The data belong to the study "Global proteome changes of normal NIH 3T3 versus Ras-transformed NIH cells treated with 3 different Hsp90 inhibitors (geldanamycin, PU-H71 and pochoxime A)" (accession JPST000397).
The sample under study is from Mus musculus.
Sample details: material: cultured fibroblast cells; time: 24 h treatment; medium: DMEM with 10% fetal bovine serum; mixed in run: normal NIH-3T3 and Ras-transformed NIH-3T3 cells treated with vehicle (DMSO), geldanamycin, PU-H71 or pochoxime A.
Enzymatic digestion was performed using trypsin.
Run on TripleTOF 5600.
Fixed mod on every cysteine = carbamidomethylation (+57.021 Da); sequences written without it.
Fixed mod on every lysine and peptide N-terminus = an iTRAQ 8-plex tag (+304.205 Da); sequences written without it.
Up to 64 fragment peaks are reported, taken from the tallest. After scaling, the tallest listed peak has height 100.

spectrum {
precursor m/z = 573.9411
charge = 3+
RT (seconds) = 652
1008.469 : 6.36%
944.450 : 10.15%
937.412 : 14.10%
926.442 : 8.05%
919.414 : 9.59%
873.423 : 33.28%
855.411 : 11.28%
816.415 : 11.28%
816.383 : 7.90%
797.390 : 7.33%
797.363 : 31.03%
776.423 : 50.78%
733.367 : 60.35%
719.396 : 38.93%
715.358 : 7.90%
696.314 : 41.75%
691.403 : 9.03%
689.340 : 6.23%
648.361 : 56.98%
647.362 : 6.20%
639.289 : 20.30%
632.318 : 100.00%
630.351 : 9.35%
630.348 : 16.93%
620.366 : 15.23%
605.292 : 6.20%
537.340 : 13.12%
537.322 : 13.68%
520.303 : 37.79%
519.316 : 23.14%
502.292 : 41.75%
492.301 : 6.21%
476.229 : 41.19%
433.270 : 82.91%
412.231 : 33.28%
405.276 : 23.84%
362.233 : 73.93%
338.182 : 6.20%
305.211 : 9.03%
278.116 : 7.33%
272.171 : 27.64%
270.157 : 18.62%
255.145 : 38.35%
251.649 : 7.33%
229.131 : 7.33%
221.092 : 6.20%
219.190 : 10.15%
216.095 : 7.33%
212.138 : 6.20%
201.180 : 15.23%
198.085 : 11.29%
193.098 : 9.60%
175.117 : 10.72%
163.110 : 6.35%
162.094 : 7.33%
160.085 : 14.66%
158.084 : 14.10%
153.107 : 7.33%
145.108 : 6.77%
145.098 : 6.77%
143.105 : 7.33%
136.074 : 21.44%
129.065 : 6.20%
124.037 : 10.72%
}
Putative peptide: GASQAGM(ox)TGYGM(ox)PR
Reliability: very strong
Molecular formula: C63[13C]7H114N21[15N]O24S2
Monoisotopic mass: 1718.8023 Da
Error: -0.5 ppm
Matched intensity: 71%
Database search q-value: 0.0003
Precursor neutral mass: 1718.801 Da
Residues the ladder does not order: G11-M12
Assigned peaks: 129.065 int AG | 136.074 immonium Y | 175.117 y1 | 193.098 int GY-28 | 221.092 int GY | 255.145 y2-17 | 272.171 y2 | 278.116 int GYG | 305.211 intact tag | 362.233 b1 | 405.276 a2 | 412.231 y4-64 | 433.270 b2 | 476.229 y4 | 492.301 a3 | 502.292 b3-18 | 520.303 b3 | 620.366 a4 | 630.351 b4-18 | 632.318 y6-64 | 639.289 y5 | 648.361 b4 | 691.403 a5 | 696.314 y6 | 719.396 b5 | 733.367 y7-64 | 776.423 b6 | 797.363 y7 | 937.412 y9-64